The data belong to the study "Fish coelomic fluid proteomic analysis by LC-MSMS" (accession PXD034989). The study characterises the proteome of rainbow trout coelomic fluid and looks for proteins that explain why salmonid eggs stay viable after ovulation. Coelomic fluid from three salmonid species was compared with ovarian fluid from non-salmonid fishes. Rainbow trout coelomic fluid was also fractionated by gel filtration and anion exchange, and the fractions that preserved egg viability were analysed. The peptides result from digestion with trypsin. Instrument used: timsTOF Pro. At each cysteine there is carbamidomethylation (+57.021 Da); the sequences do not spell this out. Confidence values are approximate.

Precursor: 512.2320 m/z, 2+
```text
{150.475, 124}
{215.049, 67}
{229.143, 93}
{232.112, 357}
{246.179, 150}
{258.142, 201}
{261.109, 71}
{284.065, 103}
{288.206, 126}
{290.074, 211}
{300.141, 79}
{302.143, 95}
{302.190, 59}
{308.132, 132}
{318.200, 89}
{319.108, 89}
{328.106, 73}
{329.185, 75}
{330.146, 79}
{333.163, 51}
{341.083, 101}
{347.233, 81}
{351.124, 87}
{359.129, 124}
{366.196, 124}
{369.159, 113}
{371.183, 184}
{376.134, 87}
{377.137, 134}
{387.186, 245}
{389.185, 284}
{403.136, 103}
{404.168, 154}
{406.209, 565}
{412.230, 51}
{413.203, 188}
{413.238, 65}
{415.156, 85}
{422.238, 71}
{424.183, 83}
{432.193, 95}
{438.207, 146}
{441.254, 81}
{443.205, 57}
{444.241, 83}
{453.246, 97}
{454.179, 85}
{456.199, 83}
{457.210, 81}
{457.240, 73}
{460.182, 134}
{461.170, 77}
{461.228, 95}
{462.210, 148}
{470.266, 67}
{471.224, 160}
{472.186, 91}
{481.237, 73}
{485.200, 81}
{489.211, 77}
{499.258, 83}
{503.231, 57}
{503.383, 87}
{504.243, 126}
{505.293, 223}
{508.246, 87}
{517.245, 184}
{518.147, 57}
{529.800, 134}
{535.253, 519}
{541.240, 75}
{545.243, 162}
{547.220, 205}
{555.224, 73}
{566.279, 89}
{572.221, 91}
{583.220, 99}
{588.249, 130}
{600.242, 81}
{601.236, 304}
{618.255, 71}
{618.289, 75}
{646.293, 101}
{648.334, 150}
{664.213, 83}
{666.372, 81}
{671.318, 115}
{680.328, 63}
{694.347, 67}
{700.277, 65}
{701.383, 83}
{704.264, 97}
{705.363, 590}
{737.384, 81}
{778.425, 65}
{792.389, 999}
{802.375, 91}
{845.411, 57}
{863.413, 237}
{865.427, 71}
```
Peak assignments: 246.18 [y2]; 258.14 [int. SGL]; 319.11 [b3]; 376.13 [b4]; 387.19 [int. SGLE]; 389.19 [y3-NH3]; 406.21 [y3]; 460.18 [int. GLEC]; 489.21 [b5]; 503.23 [parent-H2O²⁺]; 517.25 [y4-H2O]; 535.25 [y4]; 600.24 [b6-H2O]; 618.26 [b6]; 648.33 [y5]; 705.36 [y6]; 792.39 [y7]; 845.41 [y8-H2O]; 863.41 [y8]
Putative peptide: CASGLECVK [very strong]
PTMs: only the fixed ones
Monoisotopic mass: 1022.4525 Da
Matched intensity: 36%
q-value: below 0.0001
Stretches of unproven order: V8-K9